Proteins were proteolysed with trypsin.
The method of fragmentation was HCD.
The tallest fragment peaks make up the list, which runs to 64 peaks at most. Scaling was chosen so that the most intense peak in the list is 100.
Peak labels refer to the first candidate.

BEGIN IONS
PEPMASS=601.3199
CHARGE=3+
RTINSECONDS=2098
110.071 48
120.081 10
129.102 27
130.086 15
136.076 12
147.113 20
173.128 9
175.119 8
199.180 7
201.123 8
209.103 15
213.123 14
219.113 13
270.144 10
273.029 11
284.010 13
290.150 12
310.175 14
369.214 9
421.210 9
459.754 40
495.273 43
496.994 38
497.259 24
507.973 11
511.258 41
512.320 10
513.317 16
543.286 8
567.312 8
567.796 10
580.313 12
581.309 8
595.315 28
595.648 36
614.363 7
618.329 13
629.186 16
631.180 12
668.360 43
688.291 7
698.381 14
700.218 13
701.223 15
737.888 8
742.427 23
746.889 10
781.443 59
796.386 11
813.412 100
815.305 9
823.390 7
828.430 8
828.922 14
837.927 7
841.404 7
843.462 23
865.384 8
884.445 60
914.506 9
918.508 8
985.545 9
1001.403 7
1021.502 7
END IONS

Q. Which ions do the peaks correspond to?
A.
mz,ion
147.113,y1 +K
567.312,y4 +Q[+0.9840]YK
668.360,y5 +T
781.443,y6 +L
918.508,y7 +H
459.754,y7^2
495.273,y8^2 +A
512.320,b4
698.381,b6 +GE
813.412,b7 +D
884.445,b8 +A
1021.502,b9 +H
511.258,b9^2
567.796,b10^2 +L
828.430,b14^2
129.102,y1-18
130.086,y1-17
796.386,b7-17
595.315,prec-18^3
595.648,prec-17^3
209.103,int AH
421.210,int Q[+0.9840]YK
110.071,imm(H)
136.076,imm(Y)

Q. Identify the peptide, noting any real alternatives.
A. RLLEGEDAHLTQ[+0.9840]YKK
ID confidence: 95%

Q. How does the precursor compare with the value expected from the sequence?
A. Referenced to the computed m/z of 601.3196, the error is +0.5 ppm.

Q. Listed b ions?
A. b4, b6, b7, b8, b9, b10 and b14.

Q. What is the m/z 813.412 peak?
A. The peak at m/z 813.412 is assigned to b7, which represents the first 7 residues (RLLEGED), charge 1+.